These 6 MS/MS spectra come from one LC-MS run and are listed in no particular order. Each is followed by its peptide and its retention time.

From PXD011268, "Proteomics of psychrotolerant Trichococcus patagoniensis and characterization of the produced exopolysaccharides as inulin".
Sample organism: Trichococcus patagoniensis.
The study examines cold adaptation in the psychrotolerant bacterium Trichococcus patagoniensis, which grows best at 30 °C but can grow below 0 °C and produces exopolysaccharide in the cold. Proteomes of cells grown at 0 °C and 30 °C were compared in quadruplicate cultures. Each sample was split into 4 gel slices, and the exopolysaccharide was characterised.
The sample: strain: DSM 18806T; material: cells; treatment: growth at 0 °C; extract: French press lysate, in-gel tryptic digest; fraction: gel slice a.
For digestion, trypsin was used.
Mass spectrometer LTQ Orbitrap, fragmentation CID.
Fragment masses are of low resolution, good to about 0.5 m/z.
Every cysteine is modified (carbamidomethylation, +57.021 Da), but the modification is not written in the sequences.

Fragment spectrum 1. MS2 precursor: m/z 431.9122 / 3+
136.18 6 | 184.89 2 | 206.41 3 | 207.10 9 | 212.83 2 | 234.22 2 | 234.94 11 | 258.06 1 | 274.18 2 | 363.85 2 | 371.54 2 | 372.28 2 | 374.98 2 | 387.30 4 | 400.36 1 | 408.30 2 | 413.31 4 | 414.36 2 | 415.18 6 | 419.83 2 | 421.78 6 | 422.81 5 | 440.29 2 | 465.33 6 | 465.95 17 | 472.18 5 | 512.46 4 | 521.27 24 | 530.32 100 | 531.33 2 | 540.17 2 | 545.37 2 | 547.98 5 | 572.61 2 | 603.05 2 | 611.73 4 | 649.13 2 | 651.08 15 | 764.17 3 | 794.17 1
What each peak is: 387.30 (y3); 415.18 (y8++); 465.95 (y9++); 530.32 (y10++); 611.73 (y11++); 408.30 (y11+++); 234.94 (b2); 465.33 (b4); 521.27 (y10-H2O++); 207.10 (a2); 136.18 (immonium Y)
Leading candidate: AYETGKGSIIVR [secure]
RT (min): 17.9

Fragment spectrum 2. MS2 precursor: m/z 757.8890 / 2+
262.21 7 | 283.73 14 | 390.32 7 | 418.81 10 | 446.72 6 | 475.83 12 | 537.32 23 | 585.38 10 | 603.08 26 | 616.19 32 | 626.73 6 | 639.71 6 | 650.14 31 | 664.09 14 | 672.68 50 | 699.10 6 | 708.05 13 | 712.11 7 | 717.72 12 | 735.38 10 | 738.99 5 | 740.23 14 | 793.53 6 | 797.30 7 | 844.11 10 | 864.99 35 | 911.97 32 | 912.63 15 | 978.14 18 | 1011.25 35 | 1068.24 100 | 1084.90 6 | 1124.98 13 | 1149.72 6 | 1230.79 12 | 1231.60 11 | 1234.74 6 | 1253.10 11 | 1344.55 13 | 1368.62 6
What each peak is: 650.14 (y5); 797.30 (y6); 911.97 (y7); 1011.25 (y8); 1068.24 (y9); 616.19 (y10++); 1344.55 (y11); 672.68 (y11++); 708.05 (y12++); 283.73 (b3); 603.08 (b6); 864.99 (b8); 978.14 (b9); 1368.62 (b12); 699.10 (y12-H2O++)
Leading candidate: VALYGVDFLM[Oxidation]QDK [secure]
RT (min): 41.7

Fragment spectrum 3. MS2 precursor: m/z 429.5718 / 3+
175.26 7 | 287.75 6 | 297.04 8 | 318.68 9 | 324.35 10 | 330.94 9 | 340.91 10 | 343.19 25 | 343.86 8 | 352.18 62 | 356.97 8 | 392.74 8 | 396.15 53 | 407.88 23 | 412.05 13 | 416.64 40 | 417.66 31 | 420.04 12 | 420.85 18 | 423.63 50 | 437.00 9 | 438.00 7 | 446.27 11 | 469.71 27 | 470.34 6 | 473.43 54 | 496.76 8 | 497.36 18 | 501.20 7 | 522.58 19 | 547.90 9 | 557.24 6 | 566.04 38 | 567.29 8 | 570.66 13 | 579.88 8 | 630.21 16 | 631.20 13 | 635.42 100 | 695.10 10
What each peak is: 446.27 (y4); 287.75 (y5++); 352.18 (y6++); 416.64 (y7++); 473.43 (y8++); 579.88 (y10++); 557.24 (y5-NH3); 407.88 (y7-H2O++); 469.71 (b8-H2O++); 423.63 (p-H2O+++)
Leading candidate: QNVLEEKDIAK [secure]
RT (min): 18.1

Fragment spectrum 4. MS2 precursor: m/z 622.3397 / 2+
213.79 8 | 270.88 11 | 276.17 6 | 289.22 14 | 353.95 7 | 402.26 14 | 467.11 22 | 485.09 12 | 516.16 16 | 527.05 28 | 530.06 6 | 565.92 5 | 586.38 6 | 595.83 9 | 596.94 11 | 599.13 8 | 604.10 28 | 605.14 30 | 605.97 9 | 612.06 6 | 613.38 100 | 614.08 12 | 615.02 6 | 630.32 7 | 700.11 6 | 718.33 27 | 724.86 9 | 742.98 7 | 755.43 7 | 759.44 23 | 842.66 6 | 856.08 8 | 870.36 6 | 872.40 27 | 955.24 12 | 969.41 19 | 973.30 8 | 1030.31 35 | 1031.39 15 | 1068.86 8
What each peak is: 289.22 (y2); 402.26 (y3); 630.32 (y5); 759.44 (y6); 872.40 (y7); 973.30 (y8); 1030.31 (y9); 213.79 (b2); 270.88 (b3); 485.09 (b5); 614.08 (b6); 742.98 (b7); 955.24 (b9); 612.06 (y5-H2O); 353.95 (b4-H2O); 467.11 (b5-H2O); 596.94 (b6-NH3); 613.38 (p-H2O++); 1031.39 (y9 M+1)
Leading candidate: NVGTIEEVLNR [secure]
RT (min): 33.0

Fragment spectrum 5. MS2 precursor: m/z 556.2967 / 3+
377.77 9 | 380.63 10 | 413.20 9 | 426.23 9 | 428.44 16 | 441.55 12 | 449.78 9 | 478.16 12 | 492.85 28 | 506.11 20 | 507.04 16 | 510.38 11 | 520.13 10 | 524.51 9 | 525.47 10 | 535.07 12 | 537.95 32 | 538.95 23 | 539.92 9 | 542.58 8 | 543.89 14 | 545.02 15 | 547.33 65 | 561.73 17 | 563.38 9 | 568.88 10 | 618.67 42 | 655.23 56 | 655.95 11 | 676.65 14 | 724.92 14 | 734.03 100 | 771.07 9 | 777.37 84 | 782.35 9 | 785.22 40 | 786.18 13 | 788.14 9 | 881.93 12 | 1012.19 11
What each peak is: 655.23 (y5); 881.93 (y7); 441.55 (y7++); 618.67 (y10++); 734.03 (y12++); 777.37 (y13++); 543.89 (b5); 785.22 (b7); 1012.19 (b9); 786.18 (b7 M+1)
Leading candidate: ISDDILKQVSETYR [secure]
RT (min): 35.6

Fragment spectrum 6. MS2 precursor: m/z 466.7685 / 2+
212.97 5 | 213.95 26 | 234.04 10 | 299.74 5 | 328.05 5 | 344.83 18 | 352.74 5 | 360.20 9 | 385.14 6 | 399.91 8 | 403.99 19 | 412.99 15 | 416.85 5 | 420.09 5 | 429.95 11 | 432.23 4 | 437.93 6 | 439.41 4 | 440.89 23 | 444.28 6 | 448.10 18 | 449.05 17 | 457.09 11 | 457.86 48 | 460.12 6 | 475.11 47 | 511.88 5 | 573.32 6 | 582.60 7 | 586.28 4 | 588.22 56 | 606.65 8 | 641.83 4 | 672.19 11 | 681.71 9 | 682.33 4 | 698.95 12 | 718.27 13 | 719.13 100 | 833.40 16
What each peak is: 234.04 (y2); 403.99 (y4); 475.11 (y5); 588.22 (y6); 719.13 (y7); 360.20 (y7++); 833.40 (y8); 213.95 (b2); 344.83 (b3); 698.95 (b7); 457.09 (y5-H2O); 328.05 (b3-NH3); 440.89 (b4-NH3); 682.33 (b7-NH3); 457.86 (p-H2O++)
Leading candidate: VNMLAAVSK [secure]
RT (min): 26.7